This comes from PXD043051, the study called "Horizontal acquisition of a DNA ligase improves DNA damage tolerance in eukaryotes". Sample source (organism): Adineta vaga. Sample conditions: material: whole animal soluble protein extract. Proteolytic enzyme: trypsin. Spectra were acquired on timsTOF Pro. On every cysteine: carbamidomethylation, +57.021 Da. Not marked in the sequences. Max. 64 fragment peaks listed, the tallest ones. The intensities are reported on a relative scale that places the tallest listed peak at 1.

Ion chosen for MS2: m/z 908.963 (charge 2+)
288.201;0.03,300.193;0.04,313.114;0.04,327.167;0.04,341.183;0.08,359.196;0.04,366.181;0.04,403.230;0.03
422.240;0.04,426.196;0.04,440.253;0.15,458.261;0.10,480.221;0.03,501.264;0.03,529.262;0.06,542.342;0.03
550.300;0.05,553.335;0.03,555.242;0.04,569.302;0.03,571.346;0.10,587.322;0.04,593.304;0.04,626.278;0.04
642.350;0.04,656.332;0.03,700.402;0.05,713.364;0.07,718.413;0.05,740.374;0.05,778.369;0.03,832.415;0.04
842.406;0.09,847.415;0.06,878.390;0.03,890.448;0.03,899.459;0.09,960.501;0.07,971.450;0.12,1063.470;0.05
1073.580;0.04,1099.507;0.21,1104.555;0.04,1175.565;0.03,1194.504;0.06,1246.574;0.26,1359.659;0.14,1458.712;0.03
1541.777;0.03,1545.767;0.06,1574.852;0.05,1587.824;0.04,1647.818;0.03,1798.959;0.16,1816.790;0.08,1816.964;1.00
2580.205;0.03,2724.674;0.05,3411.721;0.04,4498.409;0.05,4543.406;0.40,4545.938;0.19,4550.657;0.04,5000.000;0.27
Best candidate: DIHNIFPGDLYPFLR
Estimated confidence: 0.65
Alternative assignments: LTKDLFNHQNTKDSR - 0.10
Precursor neutral mass: 1815.911 Da
Peaks accounted for (best match):
y2+: 288.20
b3+: 366.18
b4+: 480.22
b5+: 593.30
b6+: 740.37
b10-H2O+: 1104.56